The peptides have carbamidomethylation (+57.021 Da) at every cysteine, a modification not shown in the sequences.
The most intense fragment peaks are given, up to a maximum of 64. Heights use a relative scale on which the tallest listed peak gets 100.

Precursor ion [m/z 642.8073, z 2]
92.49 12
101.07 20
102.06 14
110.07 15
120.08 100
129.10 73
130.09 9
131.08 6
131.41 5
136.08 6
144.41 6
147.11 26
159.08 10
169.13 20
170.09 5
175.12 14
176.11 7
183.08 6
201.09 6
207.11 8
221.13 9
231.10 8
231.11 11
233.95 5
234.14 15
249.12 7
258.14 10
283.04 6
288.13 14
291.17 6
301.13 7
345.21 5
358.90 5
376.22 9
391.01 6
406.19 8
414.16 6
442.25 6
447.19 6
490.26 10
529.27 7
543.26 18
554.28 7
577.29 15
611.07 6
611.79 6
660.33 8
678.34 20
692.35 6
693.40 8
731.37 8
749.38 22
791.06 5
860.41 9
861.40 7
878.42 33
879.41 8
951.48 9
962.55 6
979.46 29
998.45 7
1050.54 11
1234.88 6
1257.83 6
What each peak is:
* 147.11 = y1+
* 376.22 = y3+
* 490.26 = y4+
* 577.29 = y5+
* 678.34 = y6+
* 749.38 = y7+
* 878.42 = y8+
* 979.46 = y9+
* 159.08 = b2+
* 129.10 = y1-H2O+
* 130.09 = y1-NH3+
* 258.14 = y2-NH3+
* 660.33 = y6-H2O+
* 731.37 = y7-H2O+
* 860.41 = y8-H2O+
* 861.40 = y8-NH3+
* 288.13 = b3-H2O+
* 131.08 = a2+
* 183.08 = internal EA-H2O
* 201.09 = internal EA
* 221.13 = internal FT-CO
* 231.10 = internal TE
* 231.11 = internal FT-H2O
* 249.12 = internal FT
* 101.07 = imm. Q
* 102.06 = imm. E
* 120.08 = imm. F
Shortlist:
1) ASFTEATSNTQK (0.99)
Modified residues: none
Chemical formula: C53H85N15O22
Monoisotopic mass: 1283.5994 Da
Precursor error: +0.5 ppm
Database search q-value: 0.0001
Source protein: Double-stranded RNA-binding protein Staufen homolog 2 (STAU2, A0A671XKQ2)
Residues: 469-480
Neutral mass: 1283.600 Da
Order not shown by the fragments: A1-S2, T10-Q11

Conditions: The sample material stems from Sparus aurata. Label-free shotgun proteomics of gilthead seabream liver to characterise the hepatic stress response. Three separate trials (overcrowding, repeated net handling with air exposure, and hypoxia) each compared a control group with a challenged group in triplicate tanks, with two fish sampled per tank. Conditions of this sample: material: liver; trial: overcrowding; time: 54 days. The proteins were cleaved with trypsin. Instrument = Q Exactive.